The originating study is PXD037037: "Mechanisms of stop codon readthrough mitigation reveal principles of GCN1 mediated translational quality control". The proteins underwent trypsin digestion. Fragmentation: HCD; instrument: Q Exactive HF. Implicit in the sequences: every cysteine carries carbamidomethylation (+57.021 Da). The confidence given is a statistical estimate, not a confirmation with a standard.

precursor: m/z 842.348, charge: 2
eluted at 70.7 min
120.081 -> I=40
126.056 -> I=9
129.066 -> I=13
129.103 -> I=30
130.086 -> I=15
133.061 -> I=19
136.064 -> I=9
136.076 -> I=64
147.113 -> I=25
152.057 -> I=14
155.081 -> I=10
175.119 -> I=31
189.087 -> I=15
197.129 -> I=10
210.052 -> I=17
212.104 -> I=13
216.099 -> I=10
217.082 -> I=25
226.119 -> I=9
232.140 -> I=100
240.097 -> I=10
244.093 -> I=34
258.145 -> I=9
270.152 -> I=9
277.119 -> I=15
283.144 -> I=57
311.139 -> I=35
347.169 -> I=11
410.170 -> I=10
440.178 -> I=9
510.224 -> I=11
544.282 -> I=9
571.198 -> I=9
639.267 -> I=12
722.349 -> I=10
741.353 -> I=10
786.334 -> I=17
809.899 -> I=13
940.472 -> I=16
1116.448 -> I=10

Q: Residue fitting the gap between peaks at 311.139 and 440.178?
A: The two peaks differ by 129.039; this matches glutamate (E), residue mass 129.043.

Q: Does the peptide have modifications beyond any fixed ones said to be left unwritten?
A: Yes (oxidation on M11).

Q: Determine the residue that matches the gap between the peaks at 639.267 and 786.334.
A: The residue matching the gap of 147.067 is phenylalanine (F), residue mass 147.068.

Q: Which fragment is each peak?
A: 147.113 y1+ | 510.224 y4+ | 639.267 y5+ | 786.334 y6+ | 1116.448 y9+ | 311.139 b2+ | 440.178 b3+ | 129.103 y1-H2O+ | 130.086 y1-NH3+ | 283.144 a2+ | 120.081 imm(F) | 136.076 imm(Y)

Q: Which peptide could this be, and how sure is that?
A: YFEQSNEFEDM(ox)TK
How sure: 0.99

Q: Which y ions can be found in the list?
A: y1, y4, y5, y6 and y9.

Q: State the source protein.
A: Kinetochore protein ndc-80 (ndc-80, Q17635, Caenorhabditis elegans), residues 237 to 249.

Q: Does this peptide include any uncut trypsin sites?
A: There are none.